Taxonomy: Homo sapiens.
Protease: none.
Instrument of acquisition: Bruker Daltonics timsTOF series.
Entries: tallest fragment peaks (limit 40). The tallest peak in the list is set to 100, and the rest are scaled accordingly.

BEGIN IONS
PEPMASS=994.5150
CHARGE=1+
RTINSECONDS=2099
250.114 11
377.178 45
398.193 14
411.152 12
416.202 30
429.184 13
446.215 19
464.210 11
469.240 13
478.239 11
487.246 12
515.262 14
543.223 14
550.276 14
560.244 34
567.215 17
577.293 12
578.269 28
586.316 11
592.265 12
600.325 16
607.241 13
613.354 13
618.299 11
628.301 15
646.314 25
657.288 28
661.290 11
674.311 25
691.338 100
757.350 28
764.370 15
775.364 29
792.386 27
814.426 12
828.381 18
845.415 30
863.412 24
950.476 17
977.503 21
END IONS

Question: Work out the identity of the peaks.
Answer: b3+ 377.178 | b4+ 464.210 | b6+ 691.338 | b7+ 792.386 | b8+ 863.412 | y6-H2O+ 600.325 | b5-H2O+ 560.244 | b6-NH3+ 674.311 | b7-NH3+ 775.364 | b8-H2O+ 845.415 | a2+ 250.114 | prec-NH3+ 977.503

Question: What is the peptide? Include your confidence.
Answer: NYVSNITAI (almost certain)

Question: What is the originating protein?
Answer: Protein dispatched homolog 1 (DISP1, Q96F81), residues 622 to 630.

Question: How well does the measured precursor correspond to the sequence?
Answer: The m/z should be 994.5204 in theory, so the error is -5.4 ppm.

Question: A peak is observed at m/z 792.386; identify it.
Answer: The signal at m/z 792.386 is annotated b7+: the first 7 residues (NYVSNIT), charge 1+.